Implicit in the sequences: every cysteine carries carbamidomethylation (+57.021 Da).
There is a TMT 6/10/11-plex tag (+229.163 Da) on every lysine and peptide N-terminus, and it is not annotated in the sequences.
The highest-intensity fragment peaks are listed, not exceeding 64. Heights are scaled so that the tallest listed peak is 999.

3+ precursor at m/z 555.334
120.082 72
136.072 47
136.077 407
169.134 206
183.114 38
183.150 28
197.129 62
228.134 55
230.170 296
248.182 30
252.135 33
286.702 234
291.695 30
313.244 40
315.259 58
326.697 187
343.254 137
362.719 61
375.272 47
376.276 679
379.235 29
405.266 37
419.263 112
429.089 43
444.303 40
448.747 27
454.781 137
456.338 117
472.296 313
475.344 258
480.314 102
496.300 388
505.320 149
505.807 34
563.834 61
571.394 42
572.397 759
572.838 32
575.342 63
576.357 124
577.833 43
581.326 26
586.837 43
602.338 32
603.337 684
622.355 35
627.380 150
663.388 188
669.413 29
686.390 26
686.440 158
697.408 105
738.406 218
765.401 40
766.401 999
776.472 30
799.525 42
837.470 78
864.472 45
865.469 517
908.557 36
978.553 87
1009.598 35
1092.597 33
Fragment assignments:
- 376.276: y1 +K
- 475.344: y2 +V
- 572.397: y3 +P
- 286.702: y3(2+)
- 686.440: y4 +N
- 799.525: y5 +L
- 343.254: b1 +L
- 472.296: b2 +E
- 603.337: b3 +M
- 766.401: b4 +Y
- 865.469: b5 +V
- 978.553: b6 +L
- 1092.597: b7 +N
- 669.413: y4-NH3
- 315.259: a1
- 444.303: a2
- 575.342: a3
- 738.406: a4
- 837.470: a5
- 169.134: int(PV-CO)
- 197.129: int(PV)
- 228.134: int(LN)
- 136.077: imm(Y)
- 230.170: cleaved tag
Best candidate: LEMYVLNPVK, probability 99%
PTMs: only the fixed ones
Calculated mass: 1662.9784 Da
Bond coverage: 9 of 9
Protein's organism: Rattus norvegicus
Observed mass: 1662.980 Da

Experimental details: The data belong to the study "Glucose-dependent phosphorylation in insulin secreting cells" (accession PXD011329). Material from Rattus norvegicus was analysed. RIPA lysis, TCEP reduction, iodoacetamide alkylation, methanol/chloroform precipitation, trypsin/LysC digestion, TMT10plex labelling and pooling, TiO2 phosphopeptide enrichment; nano RP-LC MS/MS on an LTQ Orbitrap Elite with C18 PepMap columns. Experimental condition: strain: INS-1E; material: cell lysate; medium: Krebs-Ringer bicarbonate HEPES buffer; multiplexed conditions: high glucose 16.7 mM and low glucose 2.5 mM at 5, 30 and 60 min. Protease used: trypsin. Spectra from LTQ Orbitrap Elite.